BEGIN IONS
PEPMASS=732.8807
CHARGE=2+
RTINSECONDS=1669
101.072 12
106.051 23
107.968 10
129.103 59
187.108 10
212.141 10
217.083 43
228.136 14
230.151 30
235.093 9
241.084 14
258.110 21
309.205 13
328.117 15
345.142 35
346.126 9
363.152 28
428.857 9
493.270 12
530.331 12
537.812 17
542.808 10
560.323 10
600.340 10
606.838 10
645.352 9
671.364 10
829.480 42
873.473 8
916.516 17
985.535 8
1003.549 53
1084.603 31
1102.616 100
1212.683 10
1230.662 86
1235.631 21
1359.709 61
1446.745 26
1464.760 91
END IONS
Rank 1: TKTAKDALSSVQES
Confidence in the match: 0.99
Alternatives: none
Chemical formula: C60H105N17O25
Monoisotopic mass: 1463.7468 Da
Intensity explained: 80%
Cleavages seen: 9 of 13
From protein: Apolipoprotein C-III (APOC3, P02656)
Taxon: Homo sapiens
Order not fixed by the main ion series: T1-K2, T3-K5, A7-L8
Labelled peaks: 106.05 is y1 +S, 235.09 is y2 +E, 363.15 is y3 +Q, 1235.63 is y12, 230.15 is b2 +TK, 530.33 is b5 +TAK, 645.35 is b6 +D, 829.48 is b8 +AL, 916.52 is b9 +S, 1003.55 is b10 +S, 1102.62 is b11 +V, 1230.66 is b12 +Q, 1359.71 is b13 +E, 217.08 is y2-H2O, 345.14 is y3-H2O, 346.13 is y3-NH3, 212.14 is b2-H2O, 985.54 is b10-H2O, 493.27 is b10-H2O^2, 1084.60 is b11-H2O, 542.81 is b11-H2O^2, 606.84 is b12-H2O^2, 671.36 is b13-H2O^2, 1464.76 is precursor, 187.11 is internal SV, 228.14 is internal VQ, 258.11 is internal QE, 101.07 is Q immonium

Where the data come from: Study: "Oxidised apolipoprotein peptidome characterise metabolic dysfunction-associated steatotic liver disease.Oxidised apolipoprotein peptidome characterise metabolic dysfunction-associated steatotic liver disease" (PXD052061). In terms of species, the sample is from Homo sapiens. Sample conditions: material: serum. No enzymatic digestion preceded the measurement of these peptides. Run on Q Exactive.